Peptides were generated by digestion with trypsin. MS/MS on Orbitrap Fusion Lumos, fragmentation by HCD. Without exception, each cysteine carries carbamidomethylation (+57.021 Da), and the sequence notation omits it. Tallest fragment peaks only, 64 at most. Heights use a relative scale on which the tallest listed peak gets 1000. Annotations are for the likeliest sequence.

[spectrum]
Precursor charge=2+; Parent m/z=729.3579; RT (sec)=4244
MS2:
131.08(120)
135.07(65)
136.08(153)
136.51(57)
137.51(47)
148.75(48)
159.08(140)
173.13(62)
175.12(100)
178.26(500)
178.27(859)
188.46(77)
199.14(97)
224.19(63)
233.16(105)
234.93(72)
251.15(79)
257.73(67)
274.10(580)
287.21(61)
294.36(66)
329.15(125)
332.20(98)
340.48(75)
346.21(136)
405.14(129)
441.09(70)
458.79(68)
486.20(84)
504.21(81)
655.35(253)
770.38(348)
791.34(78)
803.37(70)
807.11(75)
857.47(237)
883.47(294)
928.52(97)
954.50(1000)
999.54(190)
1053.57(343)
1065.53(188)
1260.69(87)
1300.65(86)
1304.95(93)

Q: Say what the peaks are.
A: 175.12 is y1 +R | 655.35 is y5 | 770.38 is y6 +D | 883.47 is y7 +L | 954.50 is y8 +A | 1053.57 is y9 +V | 159.08 is b2 +SA | 274.10 is b3 +D | 405.14 is b4 +M | 504.21 is b5 +V | 486.20 is b5-H2O | 131.08 is a2 | 136.08 is Y immonium

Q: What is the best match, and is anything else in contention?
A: SADMVALDGFIYR
Probability: 0.99
Runners-up: nothing close

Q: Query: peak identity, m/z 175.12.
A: The ion observed at m/z 175.12 is y1. It represents the last residue (R), charge 1+.